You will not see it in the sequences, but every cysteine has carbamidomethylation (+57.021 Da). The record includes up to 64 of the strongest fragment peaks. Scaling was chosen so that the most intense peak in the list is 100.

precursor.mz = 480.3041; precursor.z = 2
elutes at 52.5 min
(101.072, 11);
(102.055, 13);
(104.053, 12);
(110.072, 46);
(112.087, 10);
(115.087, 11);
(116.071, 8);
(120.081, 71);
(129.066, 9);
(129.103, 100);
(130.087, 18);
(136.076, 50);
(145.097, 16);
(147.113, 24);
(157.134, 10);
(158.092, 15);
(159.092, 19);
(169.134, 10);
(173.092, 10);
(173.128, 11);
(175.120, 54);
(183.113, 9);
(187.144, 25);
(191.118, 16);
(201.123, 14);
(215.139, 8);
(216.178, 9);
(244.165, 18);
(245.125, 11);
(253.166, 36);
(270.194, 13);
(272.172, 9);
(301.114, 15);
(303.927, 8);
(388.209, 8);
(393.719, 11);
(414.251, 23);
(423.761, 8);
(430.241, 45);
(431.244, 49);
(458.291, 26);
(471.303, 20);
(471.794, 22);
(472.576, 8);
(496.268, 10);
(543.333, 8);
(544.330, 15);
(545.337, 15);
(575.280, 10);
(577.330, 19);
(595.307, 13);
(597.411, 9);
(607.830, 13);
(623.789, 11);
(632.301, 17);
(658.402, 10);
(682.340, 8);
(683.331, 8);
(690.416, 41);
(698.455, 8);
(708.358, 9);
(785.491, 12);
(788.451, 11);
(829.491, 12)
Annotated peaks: 175.120 is y1 +R | 577.330 is y5 | 690.416 is y6 +I | 423.761 is y7^2+ +R | 270.194 is b2 +IR | 597.411 is b5 +ITL | 698.455 is b6 +T | 785.491 is b7 +S | 158.092 is y1-NH3 | 245.125 is y2-NH3 | 829.491 is y7-NH3 | 253.166 is b2-NH3 | 471.303 is precursor-H2O^2+ | 471.794 is precursor-NH3^2+ | 112.087 is immonium R-NH3
Likeliest peptide: IRITLTSR (99%)
Modifications: none; Molecular formula: C41H78N14O12; Monoisotopic mass: 958.5924 Da; Precursor mass error: +1.3 ppm; Share of listed intensity explained: 24%; Backbone bonds with an ion: 6 of 7; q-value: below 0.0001; From protein: Small ribosomal subunit protein uS10 (Rps20, P60867); Residues: 20-27; Residues whose order the peaks leave open: T4-L5

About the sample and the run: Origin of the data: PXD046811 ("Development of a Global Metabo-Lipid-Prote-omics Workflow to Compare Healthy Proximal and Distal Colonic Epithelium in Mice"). Material from Mus musculus was analysed. Experimental condition: genotype: wild type; health: healthy. Proteolysis was carried out with trypsin. Measured on Q Exactive HF-X (HCD).